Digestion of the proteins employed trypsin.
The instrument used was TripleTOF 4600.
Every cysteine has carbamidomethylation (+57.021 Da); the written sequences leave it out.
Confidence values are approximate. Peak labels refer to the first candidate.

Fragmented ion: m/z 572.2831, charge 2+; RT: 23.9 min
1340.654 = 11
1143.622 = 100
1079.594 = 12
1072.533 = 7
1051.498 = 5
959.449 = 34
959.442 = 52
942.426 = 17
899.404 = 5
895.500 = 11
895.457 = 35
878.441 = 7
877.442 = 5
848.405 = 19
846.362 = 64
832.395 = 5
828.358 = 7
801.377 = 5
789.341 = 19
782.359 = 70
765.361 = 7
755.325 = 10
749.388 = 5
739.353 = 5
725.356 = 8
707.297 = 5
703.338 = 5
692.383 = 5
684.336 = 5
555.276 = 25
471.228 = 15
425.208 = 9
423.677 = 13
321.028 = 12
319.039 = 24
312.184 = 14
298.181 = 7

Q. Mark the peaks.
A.
312.184 → y2 +HR
555.276 → y4 +NE
789.341 → y6 +SM[Oxidation]
846.362 → y7 +G
423.677 → y7^2
959.442 → y8 +L
1072.533 → y9 +I
703.338 → b7
832.395 → b8 +E
782.359 → y7-64
828.358 → y7-18
942.426 → y8-17
471.228 → y8-18^2

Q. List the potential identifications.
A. AILGSM[Oxidation]NEHR
Reliability: 0.99

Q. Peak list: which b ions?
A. b7 and b8.

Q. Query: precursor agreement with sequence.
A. Calculated m/z: 572.2824; error: +1.2 ppm.

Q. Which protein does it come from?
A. Isocitrate dehydrogenase [NAD] subunit, mitochondrial (XELAEV_18041787mg, A0A974C2M7), residues 410 to 419; the same sequence is also encoded elsewhere (other genes: 1).